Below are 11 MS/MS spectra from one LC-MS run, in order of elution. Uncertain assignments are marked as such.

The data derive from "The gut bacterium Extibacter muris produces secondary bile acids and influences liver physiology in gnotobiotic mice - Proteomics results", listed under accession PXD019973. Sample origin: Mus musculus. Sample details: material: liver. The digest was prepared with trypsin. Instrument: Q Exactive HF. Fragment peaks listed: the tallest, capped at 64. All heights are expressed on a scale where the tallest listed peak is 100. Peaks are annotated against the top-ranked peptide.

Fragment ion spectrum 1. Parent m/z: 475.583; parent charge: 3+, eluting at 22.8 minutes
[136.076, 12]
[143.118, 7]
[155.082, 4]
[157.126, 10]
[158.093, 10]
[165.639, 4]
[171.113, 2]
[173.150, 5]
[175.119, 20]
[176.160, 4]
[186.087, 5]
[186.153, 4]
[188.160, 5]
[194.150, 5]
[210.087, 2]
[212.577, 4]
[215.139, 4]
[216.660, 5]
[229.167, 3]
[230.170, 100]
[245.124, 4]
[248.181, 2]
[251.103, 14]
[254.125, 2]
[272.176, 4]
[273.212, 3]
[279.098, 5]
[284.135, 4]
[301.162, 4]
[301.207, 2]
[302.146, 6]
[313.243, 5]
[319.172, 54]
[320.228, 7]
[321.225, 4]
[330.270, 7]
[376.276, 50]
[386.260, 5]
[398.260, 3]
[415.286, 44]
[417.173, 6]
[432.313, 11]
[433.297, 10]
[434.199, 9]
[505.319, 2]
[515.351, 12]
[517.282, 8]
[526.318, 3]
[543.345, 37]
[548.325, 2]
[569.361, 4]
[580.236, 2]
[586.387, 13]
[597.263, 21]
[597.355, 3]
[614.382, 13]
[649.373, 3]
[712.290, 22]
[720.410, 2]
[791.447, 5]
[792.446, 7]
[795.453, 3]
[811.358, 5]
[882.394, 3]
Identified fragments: 175.12 y1, 319.17 y3, 434.20 y4, 597.26 y5, 712.29 y6, 811.36 y7, 882.39 y8, 415.29 b2, 543.35 b3, 272.18 b3(2+), 614.38 b4, 158.09 y1-NH3, 245.12 y2-NH3, 301.16 y3-H2O, 302.15 y3-NH3, 417.17 y4-NH3, 580.24 y5-NH3, 398.26 b2-NH3, 526.32 b3-NH3, 597.36 b4-NH3, 330.27 a1, 515.35 a3, 586.39 a4, 143.12 internal AV-CO, 171.11 internal AV, 186.09 internal GQ, 251.10 internal DY-CO, 279.10 internal DY, 136.08 Imm-Y, 230.17 tag ion
Putative IDs:
- K[TMT6plex]GQAVDYDGSR	likely
- [TMT6plex]-KGQAVDYDGSR	unlikely
The peaks do not settle the modification site.
Source protein: Protein disulfide-isomerase A4 (Pdia4, P08003) | Protein positions: 138-148

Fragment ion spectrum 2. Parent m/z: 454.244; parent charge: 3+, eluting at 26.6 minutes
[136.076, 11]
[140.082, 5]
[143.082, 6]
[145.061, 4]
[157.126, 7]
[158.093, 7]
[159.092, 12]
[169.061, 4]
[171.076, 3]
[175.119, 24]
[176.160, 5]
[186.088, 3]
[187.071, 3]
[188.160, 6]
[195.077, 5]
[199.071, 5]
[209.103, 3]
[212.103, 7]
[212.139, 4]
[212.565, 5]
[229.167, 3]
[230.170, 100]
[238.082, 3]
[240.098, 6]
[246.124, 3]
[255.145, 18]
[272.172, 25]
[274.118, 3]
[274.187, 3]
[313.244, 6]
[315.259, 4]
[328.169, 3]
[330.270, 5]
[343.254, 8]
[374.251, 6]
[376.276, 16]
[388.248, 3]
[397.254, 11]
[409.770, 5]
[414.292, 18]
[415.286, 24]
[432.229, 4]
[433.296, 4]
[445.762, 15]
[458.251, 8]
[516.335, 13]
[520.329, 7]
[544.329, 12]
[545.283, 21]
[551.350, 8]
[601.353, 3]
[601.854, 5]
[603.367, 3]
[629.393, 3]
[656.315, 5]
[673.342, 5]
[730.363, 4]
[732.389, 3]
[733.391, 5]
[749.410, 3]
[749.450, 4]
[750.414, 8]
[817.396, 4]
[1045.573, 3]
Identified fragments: 175.12 y1, 272.17 y2, 458.25 y3, 545.28 y4, 673.34 y5, 730.36 y6, 817.40 y7, 415.29 b2, 544.33 b3, 158.09 y1-NH3, 255.15 y2-NH3, 656.32 y5-NH3, 328.17 y5-H2O(2+), 330.27 a1, 516.34 a3, 159.09 Imm-W, 230.17 tag ion
Putative IDs:
- K[TMT6plex]GESGQSWPR	probable
- [TMT6plex]-KGESGQSWPR	unlikely
The peaks do not settle the modification site.
Matched intensity: 52% | Bond coverage: 8 of 9 | Source protein: Prostaglandin E synthase 3 (Ptges3, Q9R0Q7) | Protein positions: 79-88 | Residues the ladder does not order: K1-G2

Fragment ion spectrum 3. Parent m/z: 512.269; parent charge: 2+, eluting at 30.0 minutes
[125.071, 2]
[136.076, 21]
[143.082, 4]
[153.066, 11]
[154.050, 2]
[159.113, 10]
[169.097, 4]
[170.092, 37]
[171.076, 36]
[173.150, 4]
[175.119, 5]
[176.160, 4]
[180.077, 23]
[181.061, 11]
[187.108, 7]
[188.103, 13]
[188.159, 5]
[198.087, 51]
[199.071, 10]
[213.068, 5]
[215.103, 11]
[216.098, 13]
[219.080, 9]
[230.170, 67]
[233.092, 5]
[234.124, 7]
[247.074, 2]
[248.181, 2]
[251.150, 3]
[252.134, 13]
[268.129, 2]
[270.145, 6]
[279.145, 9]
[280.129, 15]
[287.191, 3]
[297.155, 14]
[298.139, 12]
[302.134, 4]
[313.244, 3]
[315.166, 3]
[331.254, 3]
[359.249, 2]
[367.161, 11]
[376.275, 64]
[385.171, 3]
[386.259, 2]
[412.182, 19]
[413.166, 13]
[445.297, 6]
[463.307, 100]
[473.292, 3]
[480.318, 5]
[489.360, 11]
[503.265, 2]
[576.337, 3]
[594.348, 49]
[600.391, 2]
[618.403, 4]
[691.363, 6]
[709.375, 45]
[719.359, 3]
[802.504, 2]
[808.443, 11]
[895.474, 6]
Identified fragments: 376.28 y1, 463.31 y2, 594.35 y3, 709.38 y4, 808.44 y5, 895.47 y6, 216.10 b2, 315.17 b3, 359.25 y1-NH3, 445.30 y2-H2O, 576.34 y3-H2O, 691.36 y4-H2O, 198.09 b2-H2O, 199.07 b2-NH3, 297.16 b3-H2O, 298.14 b3-NH3, 412.18 b4-H2O, 413.17 b4-NH3, 188.10 a2, 503.27 precursor-H2O(2+), 159.11 internal SV-CO, 169.10 internal SV-H2O, 187.11 internal SV, 215.10 internal VD, 219.08 internal MS, 247.07 internal DM, 302.13 internal SVD, 230.17 tag ion
Putative IDs:
- QSVDMSK[TMT6plex]	confident
Matched intensity: 66% | Bond coverage: 6 of 6 | Source protein: Adrenodoxin, mitochondrial (Fdx1, P46656) | Protein positions: 180-186 | Residues the ladder does not order: none

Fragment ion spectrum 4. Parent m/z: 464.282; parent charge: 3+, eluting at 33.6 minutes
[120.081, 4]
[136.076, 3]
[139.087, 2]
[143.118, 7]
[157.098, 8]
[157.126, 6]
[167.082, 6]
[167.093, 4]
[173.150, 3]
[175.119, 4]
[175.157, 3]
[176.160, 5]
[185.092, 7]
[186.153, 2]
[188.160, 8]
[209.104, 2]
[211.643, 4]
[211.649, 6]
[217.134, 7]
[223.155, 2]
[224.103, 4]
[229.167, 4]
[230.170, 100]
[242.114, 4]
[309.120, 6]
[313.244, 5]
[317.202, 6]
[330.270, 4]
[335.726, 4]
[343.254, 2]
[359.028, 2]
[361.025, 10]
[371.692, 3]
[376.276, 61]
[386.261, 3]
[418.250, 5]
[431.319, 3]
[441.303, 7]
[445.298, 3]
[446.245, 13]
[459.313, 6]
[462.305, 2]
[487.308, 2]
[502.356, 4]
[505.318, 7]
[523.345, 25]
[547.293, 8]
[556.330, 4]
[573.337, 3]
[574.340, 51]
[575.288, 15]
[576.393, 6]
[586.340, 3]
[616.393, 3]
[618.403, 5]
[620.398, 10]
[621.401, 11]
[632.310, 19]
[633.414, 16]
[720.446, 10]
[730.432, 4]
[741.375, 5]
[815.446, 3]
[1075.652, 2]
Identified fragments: 376.28 y1, 576.39 y3, 633.41 y4, 720.45 y5, 459.31 b2, 574.34 b3, 815.45 b6, 445.30 y2-H2O, 223.16 y2-H2O(2+), 616.39 y4-NH3, 441.30 b2-H2O, 556.33 b3-H2O, 330.27 a1, 431.32 a2, 224.10 internal PSG-H2O, 242.11 internal PSG, 230.17 tag ion
Putative IDs:
- K[TMT6plex]TDPSGLSK[TMT6plex]	likely
- [TMT6plex]-KTDPSGLSK[TMT6plex]	unlikely
The peaks do not settle the modification site.
Source protein: CD166 antigen (Alcam, Q61490) | Protein positions: 423-431

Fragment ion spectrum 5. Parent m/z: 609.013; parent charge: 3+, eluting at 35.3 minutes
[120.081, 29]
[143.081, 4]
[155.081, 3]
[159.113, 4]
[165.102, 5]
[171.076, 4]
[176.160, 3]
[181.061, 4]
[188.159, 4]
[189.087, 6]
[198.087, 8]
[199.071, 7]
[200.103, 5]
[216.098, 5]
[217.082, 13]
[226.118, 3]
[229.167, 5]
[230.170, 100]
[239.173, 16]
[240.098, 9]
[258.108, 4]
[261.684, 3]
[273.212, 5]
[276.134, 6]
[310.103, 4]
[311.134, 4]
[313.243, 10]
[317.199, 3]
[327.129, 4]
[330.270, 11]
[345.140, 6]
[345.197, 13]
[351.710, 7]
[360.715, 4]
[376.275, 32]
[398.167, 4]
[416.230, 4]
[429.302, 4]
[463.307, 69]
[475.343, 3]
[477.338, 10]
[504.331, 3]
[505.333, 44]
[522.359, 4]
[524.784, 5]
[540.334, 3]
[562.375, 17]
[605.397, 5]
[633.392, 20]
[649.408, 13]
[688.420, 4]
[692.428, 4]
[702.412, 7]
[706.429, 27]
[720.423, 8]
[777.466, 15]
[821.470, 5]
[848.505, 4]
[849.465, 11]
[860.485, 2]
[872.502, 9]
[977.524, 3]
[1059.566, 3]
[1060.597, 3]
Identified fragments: 376.28 y1, 463.31 y2, 562.38 y3, 649.41 y4, 706.43 y5, 777.47 y6, 848.51 y7, 505.33 b2, 633.39 b3, 317.20 b3(2+), 720.42 b4, 360.72 b4(2+), 849.47 b5, 977.52 b6, 524.78 b7(2+), 688.42 y5-H2O, 702.41 b4-H2O, 351.71 b4-H2O(2+), 416.23 b5-H2O(2+), 330.27 a1, 477.34 a2, 605.40 a3, 692.43 a4, 821.47 a5, 143.08 internal AA, 189.09 internal SE-CO, 198.09 internal QS-H2O, 199.07 internal SE-H2O, 200.10 internal QA, 216.10 internal QS, 217.08 internal SE, 240.10 internal EQ-H2O, 258.11 internal EQ, 276.13 internal FQ, 327.13 internal QSE-H2O, 345.14 internal QSE, 120.08 Imm-F, 230.17 tag ion
Putative IDs:
- K[TMT6plex]FQSEQAAGSVSK[TMT6plex]	confident
Matched intensity: 81% | Bond coverage: 11 of 12 | Source protein: Mitochondrial fission 1 protein (Fis1, Q9CQ92) | Protein positions: 20-32 | Residues the ladder does not order: K1-F2

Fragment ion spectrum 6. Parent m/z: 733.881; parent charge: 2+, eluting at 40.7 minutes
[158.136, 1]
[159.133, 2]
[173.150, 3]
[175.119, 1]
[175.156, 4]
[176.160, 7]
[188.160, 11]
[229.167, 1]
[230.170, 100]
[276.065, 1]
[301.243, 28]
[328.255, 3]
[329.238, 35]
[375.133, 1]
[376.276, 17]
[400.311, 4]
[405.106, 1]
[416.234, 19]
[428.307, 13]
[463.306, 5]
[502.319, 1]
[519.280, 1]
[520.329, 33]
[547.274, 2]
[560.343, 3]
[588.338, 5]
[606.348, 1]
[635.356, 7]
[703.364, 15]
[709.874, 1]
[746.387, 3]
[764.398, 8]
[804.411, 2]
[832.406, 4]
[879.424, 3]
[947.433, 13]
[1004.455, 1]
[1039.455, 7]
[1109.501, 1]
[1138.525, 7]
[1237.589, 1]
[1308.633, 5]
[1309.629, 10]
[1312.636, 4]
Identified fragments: 376.28 y1, 463.31 y2, 520.33 y3, 635.36 y4, 764.40 y5, 879.42 y6, 1039.46 y7, 1138.53 y8, 329.24 b1, 428.31 b2, 588.34 b3, 703.36 b4, 832.41 b5, 947.43 b6, 1004.46 b7, 502.32 y3-H2O, 746.39 y5-H2O, 301.24 a1, 400.31 a2, 560.34 a3, 804.41 a5, 276.07 internal C[Carbamidomethyl]D, 375.13 internal VC[Carbamidomethyl]D, 405.11 internal C[Carbamidomethyl]DE, 230.17 tag ion
Putative IDs:
- [TMT6plex]-VVC[Carbamidomethyl]DEN[Deamidated]GSK[TMT6plex]	confident
Matched intensity: 80% | Bond coverage: 8 of 8 | Residues the ladder does not order: none

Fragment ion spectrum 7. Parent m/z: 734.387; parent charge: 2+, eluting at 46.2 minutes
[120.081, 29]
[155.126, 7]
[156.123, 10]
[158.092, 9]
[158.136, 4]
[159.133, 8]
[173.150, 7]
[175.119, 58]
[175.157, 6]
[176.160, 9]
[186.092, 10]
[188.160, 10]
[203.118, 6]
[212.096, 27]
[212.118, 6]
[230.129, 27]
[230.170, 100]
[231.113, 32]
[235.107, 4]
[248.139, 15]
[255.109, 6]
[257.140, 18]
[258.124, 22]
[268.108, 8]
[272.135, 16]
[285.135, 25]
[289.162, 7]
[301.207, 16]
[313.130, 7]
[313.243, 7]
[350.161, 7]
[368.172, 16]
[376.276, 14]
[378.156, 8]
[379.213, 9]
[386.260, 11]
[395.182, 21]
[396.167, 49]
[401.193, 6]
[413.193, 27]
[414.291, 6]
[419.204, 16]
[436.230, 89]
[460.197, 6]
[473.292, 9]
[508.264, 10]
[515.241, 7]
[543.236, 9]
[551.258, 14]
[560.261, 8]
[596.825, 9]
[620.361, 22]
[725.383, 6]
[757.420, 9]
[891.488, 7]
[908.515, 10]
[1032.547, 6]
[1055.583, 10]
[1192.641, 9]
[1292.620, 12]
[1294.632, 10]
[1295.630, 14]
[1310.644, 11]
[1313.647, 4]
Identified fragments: 175.12 y1, 289.16 y2, 436.23 y3, 551.26 y4, 908.52 y5, 1055.58 y6, 1192.64 y7, 596.83 y7(2+), 413.19 b3, 560.26 b4, 1032.55 b6, 158.09 y1-NH3, 272.14 y2-NH3, 419.20 y3-NH3, 891.49 y5-NH3, 258.12 b2-H2O, 395.18 b3-H2O, 396.17 b3-NH3, 543.24 b4-NH3, 508.26 b6-NH3(2+), 248.14 a2, 725.38 precursor-H2O(2+), 257.14 internal FH-CO, 285.14 internal FH, 473.29 internal K[TMT6plex]D, 620.36 internal FK[TMT6plex]D, 757.42 internal HFK[TMT6plex]D, 120.08 Imm-F, 230.17 tag ion
Putative IDs:
- QFHFK[TMT6plex]DFNR	confident
Matched intensity: 64% | Bond coverage: 7 of 8 | Source protein: Pterin-4-alpha-carbinolamine dehydratase (Pcbd1, P61458) | Protein positions: 37-45 | Residues the ladder does not order: Q1-F2

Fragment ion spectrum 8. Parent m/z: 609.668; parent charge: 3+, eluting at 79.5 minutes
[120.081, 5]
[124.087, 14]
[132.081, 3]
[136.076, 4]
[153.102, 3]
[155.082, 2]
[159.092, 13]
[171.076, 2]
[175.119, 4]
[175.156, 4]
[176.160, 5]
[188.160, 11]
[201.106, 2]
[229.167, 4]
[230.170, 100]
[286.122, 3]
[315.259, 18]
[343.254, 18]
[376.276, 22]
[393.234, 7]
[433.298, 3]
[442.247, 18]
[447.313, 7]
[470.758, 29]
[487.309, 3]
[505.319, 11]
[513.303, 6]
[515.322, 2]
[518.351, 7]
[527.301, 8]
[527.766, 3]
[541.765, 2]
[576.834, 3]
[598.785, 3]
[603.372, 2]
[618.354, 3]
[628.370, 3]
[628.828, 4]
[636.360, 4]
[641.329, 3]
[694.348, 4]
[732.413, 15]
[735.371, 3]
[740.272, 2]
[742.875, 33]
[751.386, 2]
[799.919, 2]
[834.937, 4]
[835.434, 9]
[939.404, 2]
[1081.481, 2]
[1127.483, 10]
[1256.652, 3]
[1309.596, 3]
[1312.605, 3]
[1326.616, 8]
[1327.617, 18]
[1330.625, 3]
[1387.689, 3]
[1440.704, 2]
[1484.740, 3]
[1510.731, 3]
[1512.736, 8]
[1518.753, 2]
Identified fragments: 376.28 y1, 447.31 y2, 518.35 y3, 1256.65 y10, 628.83 y10(2+), 1387.69 y11, 694.35 y11(2+), 1484.74 y12, 742.88 y12(2+), 343.25 b1, 628.37 b4, 315.26 a1, 286.12 internal PMG, 230.17 tag ion
Putative IDs:
- [TMT6plex]-LPMGMTAENLAAK[TMT6plex], carrying a sodium ion in place of a proton (+21.982 Da) at an undetermined site	probable
Source protein: 3-ketoacyl-CoA thiolase, mitochondrial (Acaa2, Q8BWT1) | Protein positions: 159-171

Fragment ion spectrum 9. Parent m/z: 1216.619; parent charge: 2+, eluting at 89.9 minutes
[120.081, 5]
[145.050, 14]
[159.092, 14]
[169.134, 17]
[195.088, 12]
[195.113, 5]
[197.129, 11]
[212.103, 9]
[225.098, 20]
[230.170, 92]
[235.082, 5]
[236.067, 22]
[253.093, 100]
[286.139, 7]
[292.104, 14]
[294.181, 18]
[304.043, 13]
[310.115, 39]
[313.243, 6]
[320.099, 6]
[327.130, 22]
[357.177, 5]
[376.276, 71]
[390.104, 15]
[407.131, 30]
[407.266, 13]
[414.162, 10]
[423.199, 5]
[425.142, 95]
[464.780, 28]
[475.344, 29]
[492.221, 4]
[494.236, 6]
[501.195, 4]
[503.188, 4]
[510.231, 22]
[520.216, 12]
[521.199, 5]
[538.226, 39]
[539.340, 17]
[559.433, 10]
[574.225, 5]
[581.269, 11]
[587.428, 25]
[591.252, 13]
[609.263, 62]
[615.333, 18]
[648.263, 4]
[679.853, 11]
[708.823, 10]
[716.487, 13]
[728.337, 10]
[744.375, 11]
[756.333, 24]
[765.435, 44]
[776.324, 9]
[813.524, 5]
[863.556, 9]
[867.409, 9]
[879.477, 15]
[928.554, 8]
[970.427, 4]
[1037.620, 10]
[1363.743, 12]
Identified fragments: 376.28 y1, 475.34 y2, 716.49 y4, 863.56 y5, 1037.62 y7, 1363.74 y10, 253.09 b2, 310.12 b3, 425.14 b4, 538.23 b5, 609.26 b6, 756.33 b7, 970.43 b9, 235.08 b2-H2O, 292.10 b3-H2O, 407.13 b4-H2O, 520.22 b5-H2O, 591.25 b6-H2O, 225.10 a2, 510.23 a5, 581.27 a6, 728.34 a7, 169.13 internal VP-CO, 195.09 internal HG, 197.13 internal VP, 212.10 internal PN, 286.14 internal GDL, 327.13 internal PND, 357.18 internal GDLA, 414.16 internal PNDS, 423.20 internal HGDL, 501.20 internal PNDSS, 648.26 internal PNDSSF, 120.08 Imm-F, 230.17 tag ion
Putative IDs:
- DHGDLAFVDVPNDSSFQIVK[TMT6plex]	confident
Matched intensity: 70% | Bond coverage: 13 of 19 | Source protein: Arginase-1 (Arg1, Q61176) | Protein positions: 49-68 | Residues the ladder does not order: D1-H2, V8-D9, P11-D13, Q17-I18

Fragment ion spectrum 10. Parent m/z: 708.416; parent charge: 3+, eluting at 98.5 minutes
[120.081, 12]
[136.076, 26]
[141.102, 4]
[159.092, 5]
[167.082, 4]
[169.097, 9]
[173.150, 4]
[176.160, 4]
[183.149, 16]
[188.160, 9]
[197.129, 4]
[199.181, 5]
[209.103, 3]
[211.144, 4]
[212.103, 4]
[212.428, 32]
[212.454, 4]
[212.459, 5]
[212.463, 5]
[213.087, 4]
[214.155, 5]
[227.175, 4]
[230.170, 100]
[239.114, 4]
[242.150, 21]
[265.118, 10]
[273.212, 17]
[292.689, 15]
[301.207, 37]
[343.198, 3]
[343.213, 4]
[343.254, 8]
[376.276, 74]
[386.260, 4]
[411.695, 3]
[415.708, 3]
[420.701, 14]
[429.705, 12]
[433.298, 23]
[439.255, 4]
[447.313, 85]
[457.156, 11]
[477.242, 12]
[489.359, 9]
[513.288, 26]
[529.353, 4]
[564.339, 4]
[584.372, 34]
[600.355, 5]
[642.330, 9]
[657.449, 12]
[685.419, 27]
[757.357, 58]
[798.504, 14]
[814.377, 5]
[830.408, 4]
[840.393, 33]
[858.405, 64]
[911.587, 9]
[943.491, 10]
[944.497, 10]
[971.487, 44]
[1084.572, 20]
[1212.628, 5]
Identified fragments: 376.28 y1, 447.31 y2, 584.37 y3, 292.69 y3(2+), 685.42 y4, 343.21 y4(2+), 798.50 y5, 911.59 y6, 301.21 b1, 513.29 b3, 642.33 b4, 757.36 b5, 858.41 b6, 971.49 b7, 1084.57 b8, 1212.63 b9, 840.39 b6-H2O, 273.21 a1, 830.41 a6, 943.49 a7, 199.18 internal LI-CO, 209.10 internal HA, 213.09 internal PD, 214.16 internal IQ-CO, 227.18 internal LI, 239.11 internal TH, 242.15 internal IQ, 457.16 internal PDED, 230.17 tag ion, 944.50 a7 M+1
Putative IDs:
- [TMT6plex]-APDEDTLIQLLTHAK[TMT6plex]	probable
Matched intensity: 73% | Bond coverage: 13 of 14 | Source protein: Peptidyl-tRNA hydrolase 2, mitochondrial (Ptrh2, Q8R2Y8) | Protein positions: 122-136 | Residues the ladder does not order: P2-D3

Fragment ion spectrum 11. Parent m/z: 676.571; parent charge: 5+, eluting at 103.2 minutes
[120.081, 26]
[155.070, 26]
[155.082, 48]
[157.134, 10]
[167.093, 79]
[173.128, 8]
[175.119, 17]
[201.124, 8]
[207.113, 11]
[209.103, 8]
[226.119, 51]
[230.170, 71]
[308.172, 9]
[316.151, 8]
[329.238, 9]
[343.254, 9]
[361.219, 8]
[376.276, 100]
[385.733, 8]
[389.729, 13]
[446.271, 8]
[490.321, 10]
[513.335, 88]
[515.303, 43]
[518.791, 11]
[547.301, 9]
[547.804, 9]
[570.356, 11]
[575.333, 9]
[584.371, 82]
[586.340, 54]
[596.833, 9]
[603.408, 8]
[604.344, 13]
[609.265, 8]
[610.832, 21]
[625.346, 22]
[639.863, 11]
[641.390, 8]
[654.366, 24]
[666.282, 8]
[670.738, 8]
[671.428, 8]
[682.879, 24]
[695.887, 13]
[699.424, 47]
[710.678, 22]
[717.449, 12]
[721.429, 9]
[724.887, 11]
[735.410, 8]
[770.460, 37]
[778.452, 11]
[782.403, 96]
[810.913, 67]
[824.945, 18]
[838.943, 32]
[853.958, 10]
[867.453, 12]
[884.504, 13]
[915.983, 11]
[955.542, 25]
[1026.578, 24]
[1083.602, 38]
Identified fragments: 376.28 y1, 513.34 y2, 584.37 y3, 778.45 y4, 389.73 y4(2+), 446.27 y5(2+), 547.30 y7(2+), 682.88 y10(2+), 329.24 b1, 515.30 b3, 586.34 b4, 699.42 b5, 770.46 b6, 884.50 b7, 955.54 b8, 1026.58 b9, 1083.60 b10, 610.83 b11(2+), 724.89 b13(2+), 782.40 b14(2+), 838.94 b15(2+), 915.98 b17(2+), 671.43 a5, 155.08 internal PG, 173.13 internal LS-CO, 201.12 internal LS, 209.10 internal AH, 226.12 internal PGA, 308.17 internal LH[Carbamidomethyl], 316.15 internal LSD, 230.17 tag ion, 547.80 y7(2+) M+1
Putative IDs:
- [TMT6plex]-VADALANAAGHLDDLPGALSALSDLH[Carbamidomethyl]AHK[TMT6plex]	likely